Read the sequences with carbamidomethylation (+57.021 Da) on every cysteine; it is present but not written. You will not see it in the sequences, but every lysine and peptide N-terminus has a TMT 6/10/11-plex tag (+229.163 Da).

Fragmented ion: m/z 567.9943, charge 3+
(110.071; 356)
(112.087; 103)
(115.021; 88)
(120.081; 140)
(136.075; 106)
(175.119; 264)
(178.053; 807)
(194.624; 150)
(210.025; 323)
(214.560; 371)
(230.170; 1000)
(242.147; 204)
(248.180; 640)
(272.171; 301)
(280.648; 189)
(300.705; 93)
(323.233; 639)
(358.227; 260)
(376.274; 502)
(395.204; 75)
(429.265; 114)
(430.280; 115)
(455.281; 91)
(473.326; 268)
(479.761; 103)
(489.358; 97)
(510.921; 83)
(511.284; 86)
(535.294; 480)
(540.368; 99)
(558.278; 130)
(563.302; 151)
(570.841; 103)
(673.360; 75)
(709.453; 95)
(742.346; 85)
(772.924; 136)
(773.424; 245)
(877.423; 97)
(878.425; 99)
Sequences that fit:
#1 FADEQGVPRPK (probable)
Modified residues: only the fixed ones; Formula: C71[13C]8H126N18[15N]2O21; Calculated monoisotopic mass: 1700.9615 Da; Precursor mass error: -0.3 ppm; Explained intensity: 26%; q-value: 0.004; Precursor neutral mass: 1700.961 Da; Residues whose order the peaks leave open: F1-D3, E4-G6, V7-R9
Marked peaks:
(110.071; 356) ?
(112.087; 103) imm. R-NH3
(115.021; 88) ?
(120.081; 140) imm. F
(136.075; 106) ?
(175.119; 264) ?
(178.053; 807) ?
(194.624; 150) ?
(210.025; 323) ?
(214.560; 371) ?
(230.170; 1000) whole tag
(242.147; 204) ?
(248.180; 640) ?
(272.171; 301) ?
(280.648; 189) ?
(300.705; 93) ?
(323.233; 639) ?
(358.227; 260) ?
(376.274; 502) y(1)
(395.204; 75) ?
(429.265; 114) ?
(430.280; 115) ?
(455.281; 91) ?
(473.326; 268) y(2)
(479.761; 103) ?
(489.358; 97) ?
(510.921; 83) ?
(511.284; 86) ?
(535.294; 480) ?
(540.368; 99) ?
(558.278; 130) ?
(563.302; 151) b(3)
(570.841; 103) ?
(673.360; 75) ?
(709.453; 95) y(4)-NH3
(742.346; 85) ?
(772.924; 136) ?
(773.424; 245) ?
(877.423; 97) b(6)
(878.425; 99) b(6) 13C

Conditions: Proteins were digested with trypsin.